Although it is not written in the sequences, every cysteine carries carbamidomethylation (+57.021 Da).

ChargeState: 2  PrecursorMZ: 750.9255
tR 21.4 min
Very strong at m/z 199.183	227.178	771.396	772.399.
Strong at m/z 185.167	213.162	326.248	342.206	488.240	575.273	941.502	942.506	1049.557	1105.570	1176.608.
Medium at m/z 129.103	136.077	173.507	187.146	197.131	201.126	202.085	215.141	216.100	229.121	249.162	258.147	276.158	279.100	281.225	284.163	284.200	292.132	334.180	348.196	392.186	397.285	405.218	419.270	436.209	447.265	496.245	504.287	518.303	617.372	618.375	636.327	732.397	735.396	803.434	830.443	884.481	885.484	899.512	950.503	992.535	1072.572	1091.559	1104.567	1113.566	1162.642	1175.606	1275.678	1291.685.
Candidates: {"ILVAYGLPVSPDEK": "99%"}
Modifications: none | Calculated monoisotopic mass: 1499.8235 Da | Precursor error: +8.6 ppm | Bonds covered: 9 of 13 | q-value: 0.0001 | Protein: Pentafunctional AROM polypeptide (ARO1, P08566) | Position in protein: 327-340 | Precursor neutral mass: 1499.836 Da
Annotated peaks: 227.178 = b2 | 771.396 = y7 | 199.183 = a2 | 488.240 = y4 | 326.248 = b3 | 941.502 = y9 | 575.273 = y5 | 136.077 = Imm-Y | 284.200 = LVA internal | 1104.567 = y10 | 397.285 = b4 | 276.158 = y2 | 1175.606 = y11 | 405.218 = AYGL internal | 334.180 = VAY internal | 284.163 = PVS internal | 496.245 = PVSPD internal | 884.481 = y8 | 292.132 = AYG internal | 447.265 = LVAY internal | 617.372 = b6 | 258.147 = y2-H2O | 129.103 = y1-H2O

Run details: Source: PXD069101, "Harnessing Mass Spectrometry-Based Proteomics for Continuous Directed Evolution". Derived from Saccharomyces cerevisiae. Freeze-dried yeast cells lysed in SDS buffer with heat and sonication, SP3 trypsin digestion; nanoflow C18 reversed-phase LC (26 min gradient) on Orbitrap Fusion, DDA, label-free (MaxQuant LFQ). Recorded for this sample: method: nano C18 LC, Orbitrap Fusion DDA, label-free. Proteolysis was carried out with trypsin. Note that fragmentation was by HCD.